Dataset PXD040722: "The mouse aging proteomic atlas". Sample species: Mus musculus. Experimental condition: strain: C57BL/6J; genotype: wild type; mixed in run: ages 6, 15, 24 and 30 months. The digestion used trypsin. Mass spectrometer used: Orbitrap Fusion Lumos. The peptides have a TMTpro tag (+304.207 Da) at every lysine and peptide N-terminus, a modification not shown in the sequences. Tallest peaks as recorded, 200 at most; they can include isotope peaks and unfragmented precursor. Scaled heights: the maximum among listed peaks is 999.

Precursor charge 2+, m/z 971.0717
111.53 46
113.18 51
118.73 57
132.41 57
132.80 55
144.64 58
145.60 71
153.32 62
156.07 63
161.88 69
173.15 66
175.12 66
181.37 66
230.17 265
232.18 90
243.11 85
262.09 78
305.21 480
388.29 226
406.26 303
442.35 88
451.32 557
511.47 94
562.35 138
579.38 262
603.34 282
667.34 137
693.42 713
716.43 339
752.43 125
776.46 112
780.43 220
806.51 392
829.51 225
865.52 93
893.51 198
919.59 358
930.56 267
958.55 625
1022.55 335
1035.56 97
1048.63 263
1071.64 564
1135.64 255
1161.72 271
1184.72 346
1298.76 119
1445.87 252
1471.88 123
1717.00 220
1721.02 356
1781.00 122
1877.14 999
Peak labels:
mz,ion
451.32,y1 +K
579.38,y2 +Q
693.42,y3 +N
806.51,y4 +I
919.59,y5 +L
1048.63,y6 +E
1161.72,y7 +L
406.26,b1 +T
667.34,b3 +M(ox)N
780.43,b4 +I
893.51,b5 +L
1022.55,b6 +E
1135.64,b7 +L
562.35,y2-NH3
1471.88,y10-CH4SO
603.34,b3-CH4SO
716.43,b4-CH4SO
829.51,b5-CH4SO
958.55,b6-CH4SO
1071.64,b7-CH4SO
1184.72,b8-CH4SO
1298.76,b9-CH4SO
752.43,a4
865.52,a5
305.21,tag ion
ID: TM(ox)NILELINQK
P(correct): 99%
Formula: C73[13C]14H151N17[15N]4O25S
Calculated monoisotopic mass: 1940.1262 Da
Explained intensity: 65%
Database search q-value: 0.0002
Precursor neutral mass: 1940.129 Da